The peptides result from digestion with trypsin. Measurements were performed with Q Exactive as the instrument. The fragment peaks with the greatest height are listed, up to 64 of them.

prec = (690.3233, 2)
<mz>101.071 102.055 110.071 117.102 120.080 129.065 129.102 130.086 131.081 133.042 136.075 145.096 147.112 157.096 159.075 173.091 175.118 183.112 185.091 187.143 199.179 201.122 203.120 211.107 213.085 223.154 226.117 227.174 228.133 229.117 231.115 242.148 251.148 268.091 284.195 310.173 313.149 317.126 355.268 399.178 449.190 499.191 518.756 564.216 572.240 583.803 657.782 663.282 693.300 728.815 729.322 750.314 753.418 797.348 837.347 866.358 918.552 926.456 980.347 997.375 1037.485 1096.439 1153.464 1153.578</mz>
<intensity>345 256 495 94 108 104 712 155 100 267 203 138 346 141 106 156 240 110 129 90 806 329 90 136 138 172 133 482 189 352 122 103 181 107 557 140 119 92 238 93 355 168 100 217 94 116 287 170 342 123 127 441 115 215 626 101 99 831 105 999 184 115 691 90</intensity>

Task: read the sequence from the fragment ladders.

A neutral mass of 1378.632 Da follows from the precursor at m/z 690.3233 with charge 2+.

For the y series, read from the C-terminus and start from water plus a proton (19.018):
y1 175.118: +156.100 = R
y3 449.190: +274.072 = perhaps C(+57.02) + N (order unknown)
y4 564.216: +115.026 = D
y5 663.282: +99.066 = V
y6 750.314: +87.032 = S
y7 837.347: +87.033 = S
y8 997.375: +160.028 = C(+57.02)
y9 1096.439: +99.064 = V
y10 1153.464: +57.025 = G
Beyond the last y ion, up to the whole peptide (MH+): 226.18 = maybe L/I + L/I

b series, read from the N-terminus, beginning at a proton (1.007):
b2 227.174: +226.167 = maybe L/I + L/I
b3 284.195: +57.021 = G

Reading, N- to C-terminus: [226.167 Da]GVC[Carbamidomethyl]SSVD[274.072 Da]R (unresolved stretches are given as masses).

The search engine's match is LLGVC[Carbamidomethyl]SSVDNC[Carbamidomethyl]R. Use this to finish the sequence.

LL accounts for the 226.167 gap (calc. 226.168).
NC[Carbamidomethyl] accounts for the 274.072 gap (calc. 274.074).
Calculated mass 1378.633 Da; observed 1378.632 Da.

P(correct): 99%
Identified fragments:
133.042 → imm C(cam)
175.118 → y1
199.179 → a2
227.174 → b2
284.195 → b3
317.126 → internal-GVC[Carbamidomethyl]
449.190 → y3
499.191 → y8++
564.216 → y4
663.282 → y5
750.314 → y6
837.347 → y7
980.347 → y8-NH3
997.375 → y8
1096.439 → y9
1153.464 → y10